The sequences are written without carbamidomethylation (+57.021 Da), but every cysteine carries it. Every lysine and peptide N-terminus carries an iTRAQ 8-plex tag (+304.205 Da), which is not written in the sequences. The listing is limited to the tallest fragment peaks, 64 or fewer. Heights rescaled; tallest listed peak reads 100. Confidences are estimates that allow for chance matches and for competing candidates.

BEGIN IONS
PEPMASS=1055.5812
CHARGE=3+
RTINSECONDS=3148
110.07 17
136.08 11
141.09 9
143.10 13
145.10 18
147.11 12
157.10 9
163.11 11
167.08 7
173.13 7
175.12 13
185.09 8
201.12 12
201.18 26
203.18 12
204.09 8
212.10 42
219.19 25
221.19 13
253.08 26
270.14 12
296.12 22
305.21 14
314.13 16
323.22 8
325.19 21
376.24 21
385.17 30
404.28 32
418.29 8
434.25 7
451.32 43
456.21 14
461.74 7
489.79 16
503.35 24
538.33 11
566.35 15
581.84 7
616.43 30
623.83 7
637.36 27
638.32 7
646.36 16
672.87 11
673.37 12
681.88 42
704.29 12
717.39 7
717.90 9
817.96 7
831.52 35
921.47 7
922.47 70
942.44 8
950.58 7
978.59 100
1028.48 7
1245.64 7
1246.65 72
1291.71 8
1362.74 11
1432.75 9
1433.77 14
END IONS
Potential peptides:
#1 VVITNFPSEAAVTVSVPNIPGSDDK, 99%
Modified residues: only the fixed ones | Elemental formula: C127[13C]14H230N34[15N]2O45 | Calculated monoisotopic mass: 3163.7226 Da | Precursor error: -0.3 ppm | Matched intensity: 59% | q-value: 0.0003 | Protein: glutamine--tRNA ligase (C7M84_002132, A0A3R7MCN6) | Stretches of unproven order: T4-N5, P7-E9, V12-V14, P17-I19, P20-D23
Matched peaks: y1 at 451.32, y2 at 566.35, y6 at 922.47, y6++ at 461.74, y9 at 1246.65, y9++ at 623.83, y10++ at 673.37, y11 at 1432.75, b1 at 404.28, b2 at 503.35, b3 at 616.43, b5 at 831.52, b6 at 978.59, b9 at 1291.71, b10 at 1362.74, b11 at 1433.77, internal-PS-CO at 157.10, internal-PS-H2O at 167.08, internal-VT-CO at 173.13, internal-PS at 185.09, internal-VT at 201.12, internal-PN at 212.10, internal-PSE-H2O at 296.12, internal-PSE at 314.13, internal-PNI at 325.19, internal-PSEA at 385.17, internal-PSEAA at 456.21, cleaved tag at 305.21

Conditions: The origin of the sample is Penaeus vannamei. Sample conditions: material: hepatopancreas; treatment: white spot syndrome virus infection; time: 12 h post infection. The digestion used trypsin. These spectra were measured on Q Exactive HF.